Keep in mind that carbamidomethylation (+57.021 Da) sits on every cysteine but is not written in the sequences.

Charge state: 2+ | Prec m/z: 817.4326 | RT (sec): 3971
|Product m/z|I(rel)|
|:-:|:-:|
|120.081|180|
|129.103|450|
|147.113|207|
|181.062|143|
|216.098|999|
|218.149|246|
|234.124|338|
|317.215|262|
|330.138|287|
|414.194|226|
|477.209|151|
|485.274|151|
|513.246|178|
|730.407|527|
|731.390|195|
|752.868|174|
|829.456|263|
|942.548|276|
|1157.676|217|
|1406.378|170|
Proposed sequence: SQNFSQLVGQEVVAK
Confidence: 0.99
Elemental formula: C71H116N20O24; Calculated monoisotopic mass: 1632.8471 Da; Error: +2.1 ppm; Explained intensity: 64%; Cleavages seen: 8 of 14; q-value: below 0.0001; Protein: DNA-directed DNA polymerase (dnaX, A0A0H2ZNH8); Location: 11-25; Precursor neutral mass: 1632.851 Da; Residues whose order the peaks leave open: S1-Q2, S5-Q6, L7-V8, G9-V12
Labelled peaks:
mz,ion
120.081,imm(F)
129.103,y(1)-18
147.113,y(1)
216.098,b(2)
218.149,y(2)
317.215,y(3)
330.138,b(3)
477.209,b(4)
730.407,y(7)
942.548,y(9)

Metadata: Organisms in this study: Streptococcus pneumoniae TIGR4 and Streptococcus pneumoniae D39. Cleaved with trypsin. Measurements were performed with Q Exactive HF as the instrument.